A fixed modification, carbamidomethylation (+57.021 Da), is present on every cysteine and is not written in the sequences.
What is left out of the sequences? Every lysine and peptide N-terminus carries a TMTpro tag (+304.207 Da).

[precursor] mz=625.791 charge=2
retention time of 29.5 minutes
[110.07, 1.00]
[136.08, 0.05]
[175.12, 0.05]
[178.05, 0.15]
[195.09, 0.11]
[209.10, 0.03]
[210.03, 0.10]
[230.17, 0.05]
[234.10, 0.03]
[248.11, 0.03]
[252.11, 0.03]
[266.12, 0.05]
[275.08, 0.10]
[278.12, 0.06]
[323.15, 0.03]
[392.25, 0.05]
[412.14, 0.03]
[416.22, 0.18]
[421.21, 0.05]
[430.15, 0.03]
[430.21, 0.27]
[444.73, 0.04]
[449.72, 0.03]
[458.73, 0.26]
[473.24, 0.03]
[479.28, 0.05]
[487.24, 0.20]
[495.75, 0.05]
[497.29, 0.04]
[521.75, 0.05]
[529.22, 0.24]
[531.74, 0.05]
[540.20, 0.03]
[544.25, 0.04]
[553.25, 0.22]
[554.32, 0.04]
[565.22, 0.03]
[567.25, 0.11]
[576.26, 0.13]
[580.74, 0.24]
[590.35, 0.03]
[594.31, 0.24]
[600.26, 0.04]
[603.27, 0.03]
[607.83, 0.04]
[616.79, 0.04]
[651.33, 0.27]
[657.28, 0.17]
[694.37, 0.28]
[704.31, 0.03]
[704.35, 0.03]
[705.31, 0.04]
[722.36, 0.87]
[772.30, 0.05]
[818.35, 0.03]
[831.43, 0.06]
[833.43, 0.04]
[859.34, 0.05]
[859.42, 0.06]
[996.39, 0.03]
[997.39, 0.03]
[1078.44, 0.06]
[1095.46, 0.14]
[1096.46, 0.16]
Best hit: SSDGAHGGCV - 0.99
Elemental formula: C43[13C]7H80N14[15N]2O19S | Calculated monoisotopic mass: 1249.5682 Da | Explained intensity: 68% | Bond coverage: 9 of 9 | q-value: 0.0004 | Protein match: Isoform 5 of Dystrobrevin alpha (Dtna, Q9D2N4-5) | Protein positions: 365-374 | Taxon: Mus musculus | Measured neutral mass: 1249.567 Da | Order taken from the database: none
Identified fragments: immonium H 110.07; int HG 195.09; int AH 209.10; int HGG 252.11; int GAH 266.12; int GGC 275.08; y2 278.12; int GAHG 323.15; b1 392.25; int HGGC 412.14; b6-H2O²⁺ 421.21; b6²⁺ 430.21; b7-H2O²⁺ 449.72; b7²⁺ 458.73; b2 479.28; b8²⁺ 487.24; y5 529.22; b9²⁺ 567.25; b3 594.31; y6 600.26; precursor-H2O²⁺ 616.79; b4 651.33; y7 657.28; a5 694.37; b5-H2O 704.35; b5 722.36; y8 772.30; a6 831.43; y9 859.34; b6 859.42

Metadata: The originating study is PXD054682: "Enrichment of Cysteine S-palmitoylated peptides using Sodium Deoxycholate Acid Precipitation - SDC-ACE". Organisms in this study: Acyrthosiphon pisum and Mus musculus. Sample conditions: material: tissue membrane protein fraction (pooled TMT mix of six tissues); tmt channels: kidney, heart, brain, liver, brown adipose tissue, white adipose tissue (2 replicates each), tissue mixture; extract: SDC-ACE enriched de-palmitoylated peptides; method: TMTpro labelling, high pH RP fractionation, Orbitrap Exploris 480, HCD; fraction: high pH fraction 04. The proteins underwent trypsin digestion. Ions fragmented via HCD.